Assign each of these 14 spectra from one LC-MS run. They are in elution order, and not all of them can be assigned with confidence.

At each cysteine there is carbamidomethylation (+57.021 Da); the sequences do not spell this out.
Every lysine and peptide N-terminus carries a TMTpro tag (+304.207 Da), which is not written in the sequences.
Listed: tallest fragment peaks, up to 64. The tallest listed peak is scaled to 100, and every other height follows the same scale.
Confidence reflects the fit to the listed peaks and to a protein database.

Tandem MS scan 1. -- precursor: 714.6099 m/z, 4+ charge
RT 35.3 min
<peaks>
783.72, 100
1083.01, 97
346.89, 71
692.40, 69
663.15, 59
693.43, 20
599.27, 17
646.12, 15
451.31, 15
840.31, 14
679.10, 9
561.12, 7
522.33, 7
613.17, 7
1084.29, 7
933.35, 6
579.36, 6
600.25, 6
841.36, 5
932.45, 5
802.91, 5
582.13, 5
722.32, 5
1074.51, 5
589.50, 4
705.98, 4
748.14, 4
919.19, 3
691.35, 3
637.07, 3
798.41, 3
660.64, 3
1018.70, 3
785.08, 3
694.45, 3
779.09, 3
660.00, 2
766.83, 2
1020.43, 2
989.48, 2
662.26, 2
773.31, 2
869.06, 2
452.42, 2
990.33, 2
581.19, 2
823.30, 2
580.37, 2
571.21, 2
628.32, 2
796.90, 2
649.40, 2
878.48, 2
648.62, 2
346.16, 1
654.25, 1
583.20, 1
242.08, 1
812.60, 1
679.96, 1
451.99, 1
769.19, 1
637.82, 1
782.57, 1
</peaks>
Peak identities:
ion	m/z
y4^2+	346.89
y1	451.31
y2	522.33
y3	579.36
y3 isotope	580.37
y10^2+	646.12
b11^2+	663.15
y4	692.40
y4 isotope	693.43
b13^2+	748.14
b14^2+	783.72
y14^2+ or b15^2+	840.31
b17^2+	932.45
b18^2+	989.48
Interpretation: GEHGPP(ox)GPAGFP(ox)GAP(ox)GQNGEP(ox)GAK
Probability: 60%
Close rivals: GEHGP(ox)PGPAGFP(ox)GAP(ox)GQNGEP(ox)GAK (prob. 5%); other (prob. 35%)
The peaks do not settle the modification site.
Measured neutral mass: 2854.410 Da

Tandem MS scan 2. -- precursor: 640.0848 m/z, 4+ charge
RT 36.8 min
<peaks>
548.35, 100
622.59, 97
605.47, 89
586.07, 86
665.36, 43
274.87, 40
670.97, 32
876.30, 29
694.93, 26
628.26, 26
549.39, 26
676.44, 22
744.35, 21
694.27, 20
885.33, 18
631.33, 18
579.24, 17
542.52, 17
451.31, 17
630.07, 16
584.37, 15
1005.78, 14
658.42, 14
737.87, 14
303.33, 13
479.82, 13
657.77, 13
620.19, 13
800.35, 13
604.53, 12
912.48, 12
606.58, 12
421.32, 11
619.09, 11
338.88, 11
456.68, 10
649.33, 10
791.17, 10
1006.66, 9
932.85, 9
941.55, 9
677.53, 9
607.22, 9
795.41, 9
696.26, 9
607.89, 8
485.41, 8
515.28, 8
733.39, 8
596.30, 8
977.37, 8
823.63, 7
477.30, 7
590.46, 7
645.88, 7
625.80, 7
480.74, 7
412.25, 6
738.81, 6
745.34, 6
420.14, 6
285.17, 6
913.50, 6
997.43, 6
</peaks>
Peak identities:
ion	m/z
y2^2+	274.87
y3^2+	303.33
y4^2+	338.88
b1	420.14
y1	451.31
b2	477.30
y2	548.35
y2 isotope	549.39
b10^2+	586.07
y3	605.47
y3 isotope	606.58
y10^2+	622.59
b12^2+	657.77
y4	676.44
y4 isotope	677.53
y13^2+	737.87
b5	744.35
b5 isotope	745.34
y14^2+	795.41
b15^2+	800.35
y15^2+	823.63
b7	912.48
b7 isotope	913.50
b18^2+ or y7-18	941.55
b20^2+	1005.78
Interpretation: DGPP(ox)GPAGNSGSP(ox)GNP(ox)GIAGPK
Probability: 65%
Close rivals: DGP(ox)PGPAGNSGSP(ox)GNP(ox)GIAGPK (prob. 5%); other (prob. 30%)
The peaks do not settle the modification site.
Measured neutral mass: 2556.310 Da

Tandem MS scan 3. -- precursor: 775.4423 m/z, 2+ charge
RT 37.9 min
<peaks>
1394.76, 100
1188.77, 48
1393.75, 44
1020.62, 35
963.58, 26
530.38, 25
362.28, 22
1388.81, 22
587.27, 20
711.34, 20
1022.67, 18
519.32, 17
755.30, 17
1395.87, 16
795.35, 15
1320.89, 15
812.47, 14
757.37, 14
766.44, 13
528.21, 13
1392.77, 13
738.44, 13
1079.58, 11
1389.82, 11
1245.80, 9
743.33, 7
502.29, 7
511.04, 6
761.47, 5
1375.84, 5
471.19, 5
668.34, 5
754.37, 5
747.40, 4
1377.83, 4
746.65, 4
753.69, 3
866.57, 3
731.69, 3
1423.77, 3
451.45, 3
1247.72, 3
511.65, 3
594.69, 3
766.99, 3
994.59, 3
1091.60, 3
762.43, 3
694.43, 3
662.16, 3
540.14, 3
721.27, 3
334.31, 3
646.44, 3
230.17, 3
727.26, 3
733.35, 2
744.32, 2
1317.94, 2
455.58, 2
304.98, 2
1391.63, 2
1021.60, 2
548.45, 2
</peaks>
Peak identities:
ion	m/z
a1	334.31
b1	362.28
y5	471.19
a3	502.29
y6	528.21
b3	530.38
b4	587.27
y8	738.44
b6	755.30
prec-18^2+	766.44
y9	795.35
b7	812.47
y10	866.57
y11	963.58
a9	994.59
y12	1020.62
y12 isotope	1021.60
b9	1022.67
b10	1079.58
y13	1091.60
y14	1188.77
b12	1247.72
b14	1375.84
Interpretation: GPAGPAGPIGPAGAR
Probability: 99%
Modifications: only the fixed ones | Measured neutral mass: 1548.870 Da | Residues whose order the peaks leave open: P8-I9, P11-A12, G13-A14

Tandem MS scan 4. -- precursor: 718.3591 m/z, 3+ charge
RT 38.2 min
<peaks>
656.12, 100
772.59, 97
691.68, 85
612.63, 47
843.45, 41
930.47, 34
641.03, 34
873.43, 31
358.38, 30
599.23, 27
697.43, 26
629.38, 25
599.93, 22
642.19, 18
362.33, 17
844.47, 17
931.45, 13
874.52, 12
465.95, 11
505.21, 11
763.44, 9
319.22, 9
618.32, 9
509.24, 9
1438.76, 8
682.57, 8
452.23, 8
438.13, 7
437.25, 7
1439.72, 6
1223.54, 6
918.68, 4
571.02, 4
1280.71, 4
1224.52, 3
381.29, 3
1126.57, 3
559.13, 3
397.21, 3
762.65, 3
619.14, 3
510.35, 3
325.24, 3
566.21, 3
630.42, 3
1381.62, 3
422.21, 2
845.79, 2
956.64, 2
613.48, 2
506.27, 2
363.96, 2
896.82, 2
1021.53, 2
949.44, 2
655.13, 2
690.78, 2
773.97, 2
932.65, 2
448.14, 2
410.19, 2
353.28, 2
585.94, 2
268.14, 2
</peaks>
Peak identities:
ion	m/z
y3	319.22
y7^2+	358.38
b1	362.33
y9^2+	422.21
y4	448.14
b7^2+	465.95
y5	505.21
y5 isotope	506.27
b10^2+	599.23
y13^2+	612.63
y6	618.32
y6 isotope	619.14
b4	629.38
b4 isotope	630.42
y14^2+	641.03
b11^2+	656.12
b12-18^2+	682.57
b12^2+	691.68
y7-18	697.43
y8	772.59
y9	843.45
y9 isotope	844.47
b6	873.43
b6 isotope	874.52
b7	930.47
b7 isotope	931.45
y10	956.64
y12	1126.57
y13	1223.54
y13 isotope	1224.52
y14	1280.71
b12	1381.62
b13	1438.76
b13 isotope	1439.72
Interpretation: GPP(ox)GPM(ox)GPP(ox)GLAGPP(ox)GESGR
Probability: 35%
Close rivals: GPP(ox)GP(ox)MGPP(ox)GLAGPP(ox)GESGR (prob. 30%); other (prob. 35%)
The peaks do not settle the modification site.
Measured neutral mass: 2152.055 Da

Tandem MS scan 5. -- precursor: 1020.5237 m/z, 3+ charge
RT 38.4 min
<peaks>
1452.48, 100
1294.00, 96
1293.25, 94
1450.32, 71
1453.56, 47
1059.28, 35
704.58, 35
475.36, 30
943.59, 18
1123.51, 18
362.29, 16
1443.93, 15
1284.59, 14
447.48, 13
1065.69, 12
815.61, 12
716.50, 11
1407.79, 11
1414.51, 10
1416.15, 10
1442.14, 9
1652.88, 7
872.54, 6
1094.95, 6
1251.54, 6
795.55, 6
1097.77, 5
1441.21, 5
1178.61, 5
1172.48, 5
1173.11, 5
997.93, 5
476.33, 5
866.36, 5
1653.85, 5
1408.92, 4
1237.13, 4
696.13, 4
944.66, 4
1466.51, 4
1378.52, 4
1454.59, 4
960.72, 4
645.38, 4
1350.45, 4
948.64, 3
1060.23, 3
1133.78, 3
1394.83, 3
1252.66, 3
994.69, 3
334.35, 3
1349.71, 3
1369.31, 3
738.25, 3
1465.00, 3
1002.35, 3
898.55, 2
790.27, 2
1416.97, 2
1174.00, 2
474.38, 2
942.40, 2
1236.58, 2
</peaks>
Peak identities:
ion	m/z
a1	334.35
b1	362.29
a2	447.48
b2	475.36
b2 isotope	476.33
b4	645.38
y16^2+	704.58
b5	716.50
y9	795.55
b6	815.61
y10	866.36
b7	872.54
b8	943.59
b8 isotope	944.66
y12	994.69
y25^2+	1059.28
y13	1065.69
y27^2+	1123.51
y30^2+	1236.58
y15	1251.54
y15 isotope	1252.66
y31-17^2+ or y31-18^2+	1284.59
y31^2+	1293.25
y32^2+	1349.71
b31^2+	1394.83
y16	1407.79
y16 isotope	1408.92
b17	1652.88
b17 isotope	1653.85
Interpretation: GIP(ox)GAVGAPGPAGASGDRGEAGAAGPSGPAGPR
Probability: 75%
Close rivals: other (prob. 25%)
Measured neutral mass: 3058.549 Da

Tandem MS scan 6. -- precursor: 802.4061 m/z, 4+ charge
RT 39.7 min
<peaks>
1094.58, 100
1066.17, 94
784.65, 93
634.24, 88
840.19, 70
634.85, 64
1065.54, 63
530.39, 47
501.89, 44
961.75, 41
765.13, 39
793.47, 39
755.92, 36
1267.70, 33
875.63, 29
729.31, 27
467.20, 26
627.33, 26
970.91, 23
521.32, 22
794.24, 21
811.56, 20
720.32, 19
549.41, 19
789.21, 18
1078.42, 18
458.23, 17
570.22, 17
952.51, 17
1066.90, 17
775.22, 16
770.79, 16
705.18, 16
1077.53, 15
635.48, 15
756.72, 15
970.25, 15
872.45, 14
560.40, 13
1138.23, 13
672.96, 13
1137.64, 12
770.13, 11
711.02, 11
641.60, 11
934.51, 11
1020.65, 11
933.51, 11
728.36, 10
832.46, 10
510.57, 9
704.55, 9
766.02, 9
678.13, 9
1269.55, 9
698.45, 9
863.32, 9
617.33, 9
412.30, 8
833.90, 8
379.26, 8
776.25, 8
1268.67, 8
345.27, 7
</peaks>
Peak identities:
ion	m/z
y3	345.27
y11^2+	549.41
b3	560.40
y5	570.22
b4	617.33
y6	627.33
y13^2+	634.24
y14^2+	678.13
b5	704.55
y7	728.36
b15^2+	765.13
b16-18^2+	784.65
b16^2+	793.47
y17^2+	811.56
b7	832.46
y18^2+	840.19
y9	872.45
y19^2+	875.63
b8	933.51
b20-18^2+	961.75
b9	1020.65
y23^2+	1065.54
b10	1077.53
y25^2+ or y12-17	1137.64
y13	1267.70
y13 isotope	1268.67
b12-18	1269.55
Interpretation: GPTGSAGTSGPP(ox)GLAGPP(ox)GSP(ox)GPQGSTGPQGIR
Probability: 65%
Close rivals: other (prob. 35%)
Measured neutral mass: 3205.595 Da

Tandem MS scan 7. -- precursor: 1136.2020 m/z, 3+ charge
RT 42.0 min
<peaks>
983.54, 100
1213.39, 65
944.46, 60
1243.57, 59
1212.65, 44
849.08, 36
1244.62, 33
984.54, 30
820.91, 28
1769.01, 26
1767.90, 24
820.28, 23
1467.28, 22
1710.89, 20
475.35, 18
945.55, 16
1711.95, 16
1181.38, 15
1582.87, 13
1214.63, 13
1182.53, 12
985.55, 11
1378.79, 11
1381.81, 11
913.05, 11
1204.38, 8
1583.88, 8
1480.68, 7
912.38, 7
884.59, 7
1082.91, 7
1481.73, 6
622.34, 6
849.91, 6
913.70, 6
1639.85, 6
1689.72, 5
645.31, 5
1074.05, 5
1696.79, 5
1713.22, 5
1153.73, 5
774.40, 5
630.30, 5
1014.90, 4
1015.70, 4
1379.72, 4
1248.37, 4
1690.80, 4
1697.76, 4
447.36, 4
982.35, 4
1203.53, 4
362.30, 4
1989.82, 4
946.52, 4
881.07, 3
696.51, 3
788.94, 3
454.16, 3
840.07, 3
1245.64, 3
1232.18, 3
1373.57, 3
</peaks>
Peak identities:
ion	m/z
b1	362.30
a2	447.36
b2	475.35
y13^2+	622.34
y6	630.30
b4	645.31
y8	774.40
y17^2+	820.28
y18-18^2+	840.07
y18^2+	849.08
y19^2+	913.05
y10	944.46
y10 isotope	945.55
b8	983.54
b8 isotope	984.54
y21^2+	1014.90
b10	1153.73
y25-18^2+	1203.53
y25^2+	1212.65
b23^2+	1232.18
y13	1243.57
y13 isotope	1244.62
y26^2+	1248.37
b12	1378.79
b12 isotope	1379.72
y29^2+	1381.81
b14	1582.87
b14 isotope	1583.88
y17	1639.85
y18	1696.79
y18 isotope	1697.76
b15	1710.89
b15 isotope	1711.95
b16	1767.90
b16 isotope	1769.01
Interpretation: GLP(ox)GPP(ox)GAP(ox)GPQGFQGPP(ox)GEP(ox)GEP(ox)GGSGPM(ox)GPR
Probability: 40%
Close rivals: other (prob. 60%)
Measured neutral mass: 3405.584 Da

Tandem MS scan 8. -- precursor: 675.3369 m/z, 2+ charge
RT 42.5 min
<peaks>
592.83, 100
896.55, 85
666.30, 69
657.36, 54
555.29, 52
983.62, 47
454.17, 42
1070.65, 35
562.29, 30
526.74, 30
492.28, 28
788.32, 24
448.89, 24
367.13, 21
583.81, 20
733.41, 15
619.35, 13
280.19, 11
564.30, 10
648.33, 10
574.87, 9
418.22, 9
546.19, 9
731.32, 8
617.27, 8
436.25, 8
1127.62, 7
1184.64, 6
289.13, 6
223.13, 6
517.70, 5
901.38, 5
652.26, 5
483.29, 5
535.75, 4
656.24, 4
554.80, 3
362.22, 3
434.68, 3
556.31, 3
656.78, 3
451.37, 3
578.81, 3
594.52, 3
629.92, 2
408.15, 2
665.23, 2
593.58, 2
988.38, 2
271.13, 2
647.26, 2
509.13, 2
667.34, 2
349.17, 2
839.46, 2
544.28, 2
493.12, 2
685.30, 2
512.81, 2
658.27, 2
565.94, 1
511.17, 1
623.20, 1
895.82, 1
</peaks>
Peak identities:
ion	m/z
y2	223.13
y3	280.19
b1	362.22
y4	367.13
y5-18	436.25
y5	454.17
b3	562.29
y6	617.27
b4	619.35
a5	648.33
y7-18	656.24
prec-18^2+	666.30
y8	731.32
b6	733.41
y9	788.32
b7	896.55
y10	901.38
b8	983.62
b9	1070.65
b10	1127.62
b11	1184.64
Interpretation: GSLGGGYSSGGF
Probability: 99%
Modifications: only the fixed ones | Measured neutral mass: 1348.659 Da | Residues whose order the peaks leave open: none

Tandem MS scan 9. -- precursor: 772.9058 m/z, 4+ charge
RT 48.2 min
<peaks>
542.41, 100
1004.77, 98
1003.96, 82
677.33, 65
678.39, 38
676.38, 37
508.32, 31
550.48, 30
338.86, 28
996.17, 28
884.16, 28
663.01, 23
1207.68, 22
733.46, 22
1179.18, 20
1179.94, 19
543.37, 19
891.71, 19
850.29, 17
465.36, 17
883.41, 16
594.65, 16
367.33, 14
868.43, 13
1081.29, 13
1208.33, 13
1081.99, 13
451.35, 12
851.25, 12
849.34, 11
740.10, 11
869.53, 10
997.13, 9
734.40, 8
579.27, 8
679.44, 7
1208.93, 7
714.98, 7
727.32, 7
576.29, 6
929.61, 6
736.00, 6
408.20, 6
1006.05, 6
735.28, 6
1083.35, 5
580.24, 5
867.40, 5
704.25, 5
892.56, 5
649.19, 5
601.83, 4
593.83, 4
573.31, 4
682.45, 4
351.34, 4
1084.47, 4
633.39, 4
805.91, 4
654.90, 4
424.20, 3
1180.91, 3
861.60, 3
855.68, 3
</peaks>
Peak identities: none made
Interpretation: unassigned
Measured neutral mass: 3087.594 Da

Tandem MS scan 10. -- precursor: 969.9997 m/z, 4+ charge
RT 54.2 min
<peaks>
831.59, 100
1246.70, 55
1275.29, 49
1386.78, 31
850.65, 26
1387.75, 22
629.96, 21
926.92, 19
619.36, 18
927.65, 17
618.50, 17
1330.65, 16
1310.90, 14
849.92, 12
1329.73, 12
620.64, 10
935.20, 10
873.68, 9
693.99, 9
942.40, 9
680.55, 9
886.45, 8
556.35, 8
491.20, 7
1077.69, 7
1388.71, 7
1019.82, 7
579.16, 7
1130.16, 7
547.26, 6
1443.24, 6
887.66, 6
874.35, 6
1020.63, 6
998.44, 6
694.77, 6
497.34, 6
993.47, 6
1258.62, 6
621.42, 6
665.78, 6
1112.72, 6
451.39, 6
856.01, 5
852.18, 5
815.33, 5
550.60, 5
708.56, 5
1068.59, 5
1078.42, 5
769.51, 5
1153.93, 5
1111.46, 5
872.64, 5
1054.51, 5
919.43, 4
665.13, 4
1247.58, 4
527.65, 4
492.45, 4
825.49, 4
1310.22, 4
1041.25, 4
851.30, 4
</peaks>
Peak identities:
ion	m/z
y1	451.39
b2	491.20
y7^2+	497.34
b4	619.36
b11^2+	629.96
b13^2+	693.99
y4	708.56
y20^3+	831.59
b7	886.45
y13^2+	926.92
y17^2+	1112.72
b11	1258.62
y22^2+	1310.22
b12	1329.73
b13	1386.78
b13 isotope	1387.75
Interpretation: GEAGPP(ox)GPAGFAGPP(ox)GADGQP(ox)GAKGEP(ox)GDTGVK
Probability: 35%
Close rivals: other (prob. 65%)
Measured neutral mass: 3875.970 Da

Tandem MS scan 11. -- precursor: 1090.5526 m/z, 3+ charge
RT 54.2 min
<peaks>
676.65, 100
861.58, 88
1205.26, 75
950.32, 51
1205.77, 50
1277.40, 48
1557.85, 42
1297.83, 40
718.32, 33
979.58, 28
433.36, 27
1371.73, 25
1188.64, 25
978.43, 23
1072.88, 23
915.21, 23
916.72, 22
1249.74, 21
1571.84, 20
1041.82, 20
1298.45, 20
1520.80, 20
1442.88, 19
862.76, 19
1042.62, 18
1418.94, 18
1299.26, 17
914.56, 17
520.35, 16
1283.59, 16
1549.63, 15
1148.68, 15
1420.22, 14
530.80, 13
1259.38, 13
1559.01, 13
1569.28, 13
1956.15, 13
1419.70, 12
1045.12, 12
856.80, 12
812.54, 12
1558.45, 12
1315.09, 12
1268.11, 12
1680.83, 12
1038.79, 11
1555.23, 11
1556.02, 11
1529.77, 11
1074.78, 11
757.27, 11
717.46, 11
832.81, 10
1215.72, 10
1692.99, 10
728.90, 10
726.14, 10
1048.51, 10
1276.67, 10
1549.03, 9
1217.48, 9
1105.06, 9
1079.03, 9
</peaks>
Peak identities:
ion	m/z
b2	433.36
b8^2+	530.80
y4	676.65
b5	718.32
b15^2+	812.54
y6	861.58
y6 isotope	862.76
b17^2+ or b7-17	914.56
b18^2+	950.32
b19^2+	978.43
y20^2+	1041.82
b21-18^2+	1074.78
b10	1188.64
b24^2+	1205.26
y25^2+	1276.67
b26^2+	1297.83
y12	1371.73
y13	1442.88
y14-18	1571.84
b16	1680.83
b19	1956.15
Interpretation: GAP(ox)GDRGEAGPP(ox)GPAGFAGPP(ox)GADGQPGAK
Probability: 35%
Close rivals: other (prob. 65%)
Measured neutral mass: 3268.636 Da

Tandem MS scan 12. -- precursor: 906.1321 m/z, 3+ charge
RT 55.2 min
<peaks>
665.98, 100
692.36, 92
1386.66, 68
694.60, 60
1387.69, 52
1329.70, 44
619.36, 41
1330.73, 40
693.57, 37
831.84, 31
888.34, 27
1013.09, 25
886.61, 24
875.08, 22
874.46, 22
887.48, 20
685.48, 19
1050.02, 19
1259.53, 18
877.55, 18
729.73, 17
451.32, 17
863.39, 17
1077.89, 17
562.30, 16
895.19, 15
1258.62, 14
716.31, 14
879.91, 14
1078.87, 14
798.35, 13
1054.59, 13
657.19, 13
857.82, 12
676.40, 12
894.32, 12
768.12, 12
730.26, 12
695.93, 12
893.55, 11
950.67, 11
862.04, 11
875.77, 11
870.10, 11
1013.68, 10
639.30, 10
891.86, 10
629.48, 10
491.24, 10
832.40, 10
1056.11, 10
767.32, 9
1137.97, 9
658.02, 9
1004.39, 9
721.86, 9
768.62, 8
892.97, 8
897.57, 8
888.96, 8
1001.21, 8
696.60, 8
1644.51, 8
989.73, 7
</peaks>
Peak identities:
ion	m/z
y1	451.32
b2	491.24
b3	562.30
b4	619.36
y4	692.36
y12^2+	694.60
b5	716.31
y13^2+	730.26
y15^2+	831.84
y6	877.55
b7	886.61
y19^2+	1001.21
b20^2+	1013.09
y20^2+	1050.02
b9	1054.59
b11	1258.62
b12	1329.70
y11	1330.73
b13	1386.66
Interpretation: GEAGPP(ox)GPAGFAGPP(ox)GADGQP(ox)GAK
Probability: 70%
Close rivals: other (prob. 30%)
Measured neutral mass: 2715.374 Da

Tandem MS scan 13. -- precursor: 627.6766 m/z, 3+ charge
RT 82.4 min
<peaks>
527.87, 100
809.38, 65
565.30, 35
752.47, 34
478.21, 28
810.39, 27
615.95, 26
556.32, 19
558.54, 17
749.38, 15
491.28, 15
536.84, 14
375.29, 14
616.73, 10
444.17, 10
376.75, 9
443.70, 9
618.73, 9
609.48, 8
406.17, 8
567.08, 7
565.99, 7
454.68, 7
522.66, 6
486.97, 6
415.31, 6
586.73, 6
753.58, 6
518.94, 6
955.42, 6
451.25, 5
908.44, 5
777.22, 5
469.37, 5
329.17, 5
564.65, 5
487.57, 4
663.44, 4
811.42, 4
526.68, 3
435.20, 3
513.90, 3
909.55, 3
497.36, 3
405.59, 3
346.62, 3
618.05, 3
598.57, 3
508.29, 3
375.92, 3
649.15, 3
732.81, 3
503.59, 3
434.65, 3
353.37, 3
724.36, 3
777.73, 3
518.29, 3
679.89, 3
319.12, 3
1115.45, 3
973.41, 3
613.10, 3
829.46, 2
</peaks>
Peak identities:
ion	m/z
y3	329.17
y8^2+	376.75
b7^2+	443.70
b2	491.28
b9-18^2+	527.87
b9^2+	536.84
y6	556.32
b10^2+	565.30
y8	752.47
y8 isotope	753.58
y9	809.38
y9 isotope	810.39
b6	829.46
y10	908.44
y10 isotope	909.55
b8	973.41
Interpretation: GEP(ox)GPAGSVGPVGAVGPR
Probability: 35%
Close rivals: GEPGP(ox)AGSVGPVGAVGPR (prob. 5%); other (prob. 60%)
The peaks do not settle the modification site.
Measured neutral mass: 1880.008 Da

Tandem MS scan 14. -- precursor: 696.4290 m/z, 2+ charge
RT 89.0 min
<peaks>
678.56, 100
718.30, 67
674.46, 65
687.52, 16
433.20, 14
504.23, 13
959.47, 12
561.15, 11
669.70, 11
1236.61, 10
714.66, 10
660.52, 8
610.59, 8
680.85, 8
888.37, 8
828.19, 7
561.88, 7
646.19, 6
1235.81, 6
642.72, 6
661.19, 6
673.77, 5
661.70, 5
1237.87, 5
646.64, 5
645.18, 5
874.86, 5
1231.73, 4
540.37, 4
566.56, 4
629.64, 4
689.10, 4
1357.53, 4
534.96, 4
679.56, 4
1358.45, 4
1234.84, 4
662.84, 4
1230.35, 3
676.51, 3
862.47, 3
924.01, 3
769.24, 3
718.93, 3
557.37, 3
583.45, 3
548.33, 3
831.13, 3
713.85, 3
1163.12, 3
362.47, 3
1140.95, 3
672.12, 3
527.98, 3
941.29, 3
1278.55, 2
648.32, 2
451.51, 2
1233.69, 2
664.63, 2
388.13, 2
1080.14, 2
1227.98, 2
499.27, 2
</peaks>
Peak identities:
ion	m/z
b2	433.20
b3	504.23
y2	548.33
b4	561.15
b5	674.46
prec-18^2+	687.52
y4	718.30
y6	888.37
y7	959.47
Interpretation: GAAGLP(ox)GPK
Probability: 70%
Close rivals: other (prob. 30%)
Measured neutral mass: 1390.843 Da

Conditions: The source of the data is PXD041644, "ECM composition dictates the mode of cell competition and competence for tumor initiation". The biological source of the sample is Mus musculus. Quantitative proteomics of mouse ear and back skin dermis, with and without oncogenic SmoM2 expression, to test whether dermis composition differs between skin regions and affects basal cell carcinoma initiation. The 12 samples were TMT-labelled, pooled and fractionated. Sample conditions: material: dermis. Digestion protease: trypsin. Spectra were recorded on Orbitrap Fusion Lumos using CID fragmentation. Fragment tolerance: 0.5 m/z.